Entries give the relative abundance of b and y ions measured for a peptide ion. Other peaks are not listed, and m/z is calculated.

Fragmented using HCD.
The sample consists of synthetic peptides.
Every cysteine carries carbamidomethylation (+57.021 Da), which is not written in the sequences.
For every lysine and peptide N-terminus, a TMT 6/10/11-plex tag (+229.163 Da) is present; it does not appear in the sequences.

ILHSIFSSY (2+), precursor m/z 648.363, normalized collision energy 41
182.081 160 y1, 269.113 110 y2, 340.718 790 b4^2, 343.254 300 b1
397.260 40 b5^2, 456.338 1000 b2, 593.397 340 b3, 680.429 400 b4
793.513 40 b5, 940.582 10 b6

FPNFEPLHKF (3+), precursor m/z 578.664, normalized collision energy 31
166.086 30 y1, 330.705 470 y3^2, 377.239 260 b1, 387.247 60 y4^2
435.774 410 y5^2, 474.291 10 b2, 500.295 10 y6^2, 523.344 620 y2
573.829 10 y7^2, 588.334 700 b3, 606.324 80 b8^2, 660.403 650 y3
679.377 140 y9^2, 735.403 510 b4, 773.487 170 y4, 864.445 1000 b5
870.540 630 y5, 961.498 40 b6, 999.582 60 y6, 1074.582 280 b7

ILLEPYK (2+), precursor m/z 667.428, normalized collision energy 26
343.254 460 b1, 376.276 110 y1, 456.338 330 b2, 539.339 20 y2
569.422 350 b3, 636.392 1000 y3, 698.465 830 b4, 765.434 360 y4
878.518 270 y5, 958.581 60 b6, 991.603 460 y6

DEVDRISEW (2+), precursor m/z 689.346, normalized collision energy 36
205.097 280 y1, 345.197 410 b1, 421.172 20 y3, 422.722 500 b5^2
474.240 430 b2, 479.264 80 b6^2, 522.780 130 b7^2, 573.308 930 b3
587.301 530 b8^2, 688.335 1000 b4, 690.357 840 y5, 805.384 80 y6
844.436 30 b5, 904.452 240 y7, 1033.495 700 y8, 1173.595 30 b8

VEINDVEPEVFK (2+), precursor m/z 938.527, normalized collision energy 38
329.239 570 b1, 376.276 610 y1, 458.281 1000 b2, 523.344 510 y2
571.365 240 b3, 622.413 250 y3, 685.408 130 b4, 751.455 40 y4
800.435 840 b5, 848.508 730 y5, 899.504 230 b6, 977.551 130 y6
1028.546 360 b7, 1076.619 120 y7, 1125.599 20 b8, 1191.646 40 y8
1254.641 80 b9, 1305.689 70 y9, 1353.710 40 b10, 1418.773 40 y10
1500.778 10 b11, 1547.815 30 y11

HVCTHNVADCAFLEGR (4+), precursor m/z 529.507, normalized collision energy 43
175.119 210 y1, 184.118 10 b1^2, 232.140 380 y2, 288.816 10 b5^3
313.668 30 b3^2, 326.831 160 b6^3, 359.854 30 b7^3, 361.183 350 y3
367.229 150 b1, 421.875 20 b9^3, 432.721 330 b5^2, 466.298 100 b2
474.267 460 y4, 489.742 1000 b6^2, 539.277 270 b7^2, 574.795 100 b8^2
621.336 300 y5, 626.328 120 b3, 632.309 200 b9^2, 692.373 70 y6
712.324 20 b10^2, 727.376 180 b4, 864.435 40 b5, 978.478 20 b6